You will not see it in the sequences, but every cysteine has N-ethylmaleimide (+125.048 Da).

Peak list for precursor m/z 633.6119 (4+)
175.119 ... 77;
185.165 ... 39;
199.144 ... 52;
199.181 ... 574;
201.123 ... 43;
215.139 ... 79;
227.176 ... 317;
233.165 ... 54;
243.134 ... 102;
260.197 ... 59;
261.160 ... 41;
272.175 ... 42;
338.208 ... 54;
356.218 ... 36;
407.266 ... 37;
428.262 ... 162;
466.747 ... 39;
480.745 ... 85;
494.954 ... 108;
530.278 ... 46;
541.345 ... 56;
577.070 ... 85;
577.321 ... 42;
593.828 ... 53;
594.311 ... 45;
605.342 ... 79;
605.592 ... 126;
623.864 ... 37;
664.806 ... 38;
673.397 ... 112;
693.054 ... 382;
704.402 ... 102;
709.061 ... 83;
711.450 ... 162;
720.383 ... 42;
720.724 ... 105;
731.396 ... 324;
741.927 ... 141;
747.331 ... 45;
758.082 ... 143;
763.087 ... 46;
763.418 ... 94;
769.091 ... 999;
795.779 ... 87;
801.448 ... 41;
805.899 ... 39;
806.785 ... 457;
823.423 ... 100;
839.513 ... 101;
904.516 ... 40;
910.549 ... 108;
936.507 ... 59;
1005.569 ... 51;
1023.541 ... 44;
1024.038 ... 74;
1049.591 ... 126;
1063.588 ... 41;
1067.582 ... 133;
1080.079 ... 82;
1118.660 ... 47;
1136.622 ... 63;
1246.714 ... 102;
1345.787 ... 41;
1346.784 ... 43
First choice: ILIDGRFPHHVQIAERLEFLK (0.99)
Formula: C118H187N33O29 | Matched intensity: 69% | Cleavages seen: 12 of 20 | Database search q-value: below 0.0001 | Protein match: Probable ubiquitin carboxyl-terminal hydrolase FAF (faf, P55824)
Fragment assignments: {"260.197": "y2 +LK", "407.266": "y3 +F", "1005.569": "y8", "1118.660": "y9 +I", "1246.714": "y10 +Q", "623.864": "y10++", "1345.787": "y11 +V", "673.397": "y11++", "741.927": "y12++ +H", "494.954": "y12+++", "693.054": "y17+++", "731.396": "y18+++ +D", "769.091": "y19+++ +I", "577.070": "y19++++", "806.785": "y20+++ +L", "605.342": "y20++++", "227.176": "b2 +IL", "1049.591": "b9", "593.828": "b10++ +H", "709.061": "b18+++", "1136.622": "b19++ +F", "758.082": "b19+++", "795.779": "b20+++ +L", "801.448": "y13-H2O++", "199.181": "a2", "215.139": "internal-LE-CO", "233.165": "internal-FL-CO", "243.134": "internal-LE", "261.160": "internal-FL", "577.321": "y19++++ isotope", "605.592": "y20++++ isotope", "1346.784": "y11 isotope"}

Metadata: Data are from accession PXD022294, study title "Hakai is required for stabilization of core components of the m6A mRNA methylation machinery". Source organism: Drosophila melanogaster. Recorded for this sample: strain: S2R+; material: cells; genotype: control knockdown (lacZ dsRNA). The protease here was trypsin. Instrument used: Q Exactive Plus. Fragmentation used: HCD.